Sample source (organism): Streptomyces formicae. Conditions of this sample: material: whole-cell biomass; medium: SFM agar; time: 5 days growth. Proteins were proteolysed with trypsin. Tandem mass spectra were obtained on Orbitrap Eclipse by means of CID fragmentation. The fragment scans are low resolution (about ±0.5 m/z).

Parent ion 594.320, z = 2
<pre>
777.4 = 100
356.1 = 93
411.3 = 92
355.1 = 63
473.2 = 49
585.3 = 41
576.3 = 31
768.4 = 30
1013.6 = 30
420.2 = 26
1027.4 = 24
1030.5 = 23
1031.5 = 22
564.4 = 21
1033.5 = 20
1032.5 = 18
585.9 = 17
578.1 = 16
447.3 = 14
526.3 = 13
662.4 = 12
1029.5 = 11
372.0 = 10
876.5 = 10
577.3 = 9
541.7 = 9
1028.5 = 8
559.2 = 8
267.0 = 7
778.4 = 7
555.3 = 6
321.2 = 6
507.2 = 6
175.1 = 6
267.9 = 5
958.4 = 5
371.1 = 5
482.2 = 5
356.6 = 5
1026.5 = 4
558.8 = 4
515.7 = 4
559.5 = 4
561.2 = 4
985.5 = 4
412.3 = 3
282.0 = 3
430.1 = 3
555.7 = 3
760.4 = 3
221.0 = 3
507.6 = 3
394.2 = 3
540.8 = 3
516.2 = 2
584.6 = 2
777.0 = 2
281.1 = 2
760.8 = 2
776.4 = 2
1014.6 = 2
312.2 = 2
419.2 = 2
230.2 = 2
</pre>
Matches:
1. (+304.21)-DIEDVHR 99%
Elemental formula: C44[13C]7H83N13[15N]2O17
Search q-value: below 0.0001
Protein: Pyruvate kinase (KY5_1972c, A0A291Q5B4)
Location: 198-204
Species: Streptomyces formicae
Order not shown by the fragments: I2-E3
What each peak is:
- 175.1: y1
- 312.2: y2
- 411.3: y3
- 526.3: y4
- 768.4: y6
- 420.2: b1
- 662.4: b3
- 777.4: b4
- 876.5: b5
- 1013.6: b6
- 394.2: y3-NH3
- 985.5: a6
- 585.3: precursor-H2O++
- 412.3: y3 13C
- 778.4: b4 13C
- 1014.6: b6 13C